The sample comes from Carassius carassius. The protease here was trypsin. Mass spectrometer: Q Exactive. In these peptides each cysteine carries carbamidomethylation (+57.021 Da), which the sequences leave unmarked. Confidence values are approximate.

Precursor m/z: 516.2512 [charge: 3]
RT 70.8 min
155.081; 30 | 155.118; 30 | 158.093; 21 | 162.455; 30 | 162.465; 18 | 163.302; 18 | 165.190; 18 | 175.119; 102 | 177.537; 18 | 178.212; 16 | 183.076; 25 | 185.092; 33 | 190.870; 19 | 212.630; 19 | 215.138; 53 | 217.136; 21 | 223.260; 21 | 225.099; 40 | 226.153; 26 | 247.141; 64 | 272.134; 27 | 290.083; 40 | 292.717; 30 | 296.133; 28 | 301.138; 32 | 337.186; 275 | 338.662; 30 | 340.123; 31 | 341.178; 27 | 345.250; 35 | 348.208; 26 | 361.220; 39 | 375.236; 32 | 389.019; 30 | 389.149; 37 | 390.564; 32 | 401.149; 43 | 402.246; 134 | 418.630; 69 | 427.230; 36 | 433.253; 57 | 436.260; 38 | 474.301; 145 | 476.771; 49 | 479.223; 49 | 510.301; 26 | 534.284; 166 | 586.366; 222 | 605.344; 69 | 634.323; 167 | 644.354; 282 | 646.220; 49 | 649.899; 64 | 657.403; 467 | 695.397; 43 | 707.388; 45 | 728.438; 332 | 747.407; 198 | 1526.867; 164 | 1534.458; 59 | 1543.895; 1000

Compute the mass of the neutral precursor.
Computed: 1545.732 Da. Method: (m/z − 1.00728) × 3.

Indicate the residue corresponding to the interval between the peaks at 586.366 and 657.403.
The separation is 71.037, consistent with alanine (A) at residue mass 71.037.

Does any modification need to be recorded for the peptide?
Reportable modification: yes; phosphorylation on S3.

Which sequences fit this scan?
QAS[Phospho]LDSHAAALLNR - very high, 99%

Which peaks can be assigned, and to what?
y1-17 (158.093); y1 (175.119); b2-17 (183.076); y2-17 (272.134); int SHA (296.133); int DSH (340.123); b7-18^2 (401.149); y3 (402.246); y8^2 (433.253); y9^2 (476.771); y10^2 (534.284); y5 (586.366); y6 (657.403); y7 (728.438)

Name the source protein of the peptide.
Phosphoinositide phospholipase C (LOC113097250, A0A6P6PBC4, Carassius auratus), residues 928 to 941.

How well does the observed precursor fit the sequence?
The calculated m/z comes out at 516.2506, for an error of +1.1 ppm.